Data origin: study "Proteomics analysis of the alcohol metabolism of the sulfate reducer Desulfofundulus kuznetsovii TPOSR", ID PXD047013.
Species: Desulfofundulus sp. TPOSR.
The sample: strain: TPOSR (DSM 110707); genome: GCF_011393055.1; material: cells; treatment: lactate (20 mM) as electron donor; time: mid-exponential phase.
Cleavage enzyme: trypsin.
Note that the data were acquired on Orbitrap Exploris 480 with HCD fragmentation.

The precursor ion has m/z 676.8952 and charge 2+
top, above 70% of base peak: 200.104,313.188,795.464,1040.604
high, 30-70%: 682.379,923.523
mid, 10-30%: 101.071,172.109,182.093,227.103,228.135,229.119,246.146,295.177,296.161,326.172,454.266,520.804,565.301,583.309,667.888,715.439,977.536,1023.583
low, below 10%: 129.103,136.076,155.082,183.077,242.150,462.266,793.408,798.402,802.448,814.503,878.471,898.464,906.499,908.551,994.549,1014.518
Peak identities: [(246.146, "y2 +QV"), (814.503, "y7"), (1040.604, "y9 +PE"), (520.804, "y9++"), (200.104, "b2 +QA"), (313.188, "b3 +I"), (228.135, "y2-H2O"), (229.119, "y2-NH3"), (1023.583, "y9-NH3"), (182.093, "b2-H2O"), (183.077, "b2-NH3"), (295.177, "b3-H2O"), (296.161, "b3-NH3"), (101.071, "a1"), (172.109, "a2"), (667.888, "precursor-H2O++"), (227.103, "int. PE")]
Top hit: QAIPEIKEVVQV (prob. 90%)
Mods: none
Elemental formula: C61H105N15O19
Monoisotopic mass: 1351.7711 Da
Error: +3.5 ppm
Intensity explained: 60%
Protein match: NifU family protein (GFC01_09745, A0A6N7ISP7)
Residues: 62-73
Observed mass: 1351.776 Da